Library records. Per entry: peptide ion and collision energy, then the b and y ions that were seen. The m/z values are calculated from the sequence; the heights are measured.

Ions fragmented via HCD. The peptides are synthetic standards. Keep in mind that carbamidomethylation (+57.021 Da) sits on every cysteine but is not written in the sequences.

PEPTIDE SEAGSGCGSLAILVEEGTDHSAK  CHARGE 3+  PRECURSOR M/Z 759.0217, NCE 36
1482.780 | 40 [y14]
1369.696 | 140 [y13]
1298.659 | 170 [y12]
1185.575 | 460 [y11]
1072.491 | 450 [y10]
973.422 | 420 [y9]
906.362 | 30 [b10]
844.380 | 300 [y8]
715.337 | 350 [y7]
658.315 | 60 [y6]
557.268 | 110 [y5]
536.749 | 40 [y10^2]
487.215 | 40 [y9^2]
442.241 | 350 [y4]
345.140 | 40 [b4]
305.182 | 120 [y3]
288.119 | 110 [b3]
218.150 | 40 [y2]
217.082 | 999 [b2]
147.113 | 90 [y1]

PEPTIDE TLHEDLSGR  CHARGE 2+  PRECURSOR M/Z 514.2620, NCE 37
813.385 | 280 [y7]
676.326 | 659 [y6]
596.267 | 10 [b5]
547.283 | 420 [y5]
463.738 | 40 [y8^2]
432.257 | 380 [y4]
407.196 | 999 [y7^2]
398.695 | 10 [b7^2]
352.198 | 130 [b3]
319.172 | 70 [y3]
232.140 | 30 [y2]
215.139 | 30 [b2]
175.119 | 70 [y1]

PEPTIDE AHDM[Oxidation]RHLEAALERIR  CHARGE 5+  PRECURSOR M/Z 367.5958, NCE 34
764.326 | 20 [b6]
757.468 | 20 [y6]
686.431 | 20 [y5]
627.267 | 20 [b5]
604.349 | 50 [y10^2]
573.347 | 30 [y4]
535.819 | 140 [y9^2]
503.730 | 50 [b8^2]
479.277 | 480 [y8^2]
455.269 | 40 [y11^3]
444.304 | 30 [y3]
439.208 | 30 [b7^2]
414.756 | 999 [y7^2]
403.235 | 60 [y10^3]
382.666 | 150 [b6^2]
379.238 | 559 [y6^2]
343.719 | 360 [y5^2]
324.130 | 200 [b3]
314.137 | 20 [b5^2]
288.203 | 160 [y2]
287.177 | 110 [y4^2]
255.447 | 20 [b6^3]
253.161 | 10 [y6^3]
222.656 | 250 [y3^2]
209.103 | 490 [b2]
175.119 | 390 [y1]

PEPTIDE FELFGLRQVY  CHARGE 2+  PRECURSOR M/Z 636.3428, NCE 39
1124.610 | 40 [y9]
995.567 | 220 [y8]
991.536 | 20 [b8]
882.483 | 300 [y7]
863.477 | 30 [b7]
735.415 | 300 [y6]
678.393 | 40 [y5]
565.309 | 60 [y4]
390.202 | 70 [b3]
281.150 | 20 [y2]
277.118 | 999 [b2]
182.081 | 100 [y1]